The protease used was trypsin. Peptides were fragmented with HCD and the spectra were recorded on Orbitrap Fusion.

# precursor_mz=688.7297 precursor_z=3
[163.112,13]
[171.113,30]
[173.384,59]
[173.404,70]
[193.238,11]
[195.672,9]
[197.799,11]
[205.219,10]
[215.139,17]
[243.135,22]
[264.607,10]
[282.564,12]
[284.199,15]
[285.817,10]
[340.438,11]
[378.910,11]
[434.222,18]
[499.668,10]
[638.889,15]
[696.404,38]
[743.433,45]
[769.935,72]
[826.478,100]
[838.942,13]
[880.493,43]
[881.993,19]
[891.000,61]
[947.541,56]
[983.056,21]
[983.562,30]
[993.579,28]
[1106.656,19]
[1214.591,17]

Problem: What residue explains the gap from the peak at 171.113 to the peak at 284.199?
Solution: Delta = 113.086; match: leucine or isoleucine (L/I) (residue mass 113.084).

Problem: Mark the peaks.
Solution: 434.22 -> y4, 743.43 -> y7, 880.49 -> y8, 993.58 -> y9, 1106.66 -> y10, 638.89 -> y12^2, 696.40 -> y13^2, 769.94 -> y14^2, 826.48 -> y15^2, 891.00 -> y16^2, 947.54 -> y17^2, 983.06 -> y18^2, 171.11 -> b2, 284.20 -> b3, 881.99 -> y16-H2O^2, 215.14 -> int LE-CO, 243.14 -> int LE, 983.56 -> y18^2+i

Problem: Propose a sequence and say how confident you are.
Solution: VALELFDGLLLHPLVGETK
Reliability: 99%

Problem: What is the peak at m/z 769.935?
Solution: Identity of m/z 769.935: y14^2 - the last 14 residues (FDGLLLHPLVGETK), charge 2+.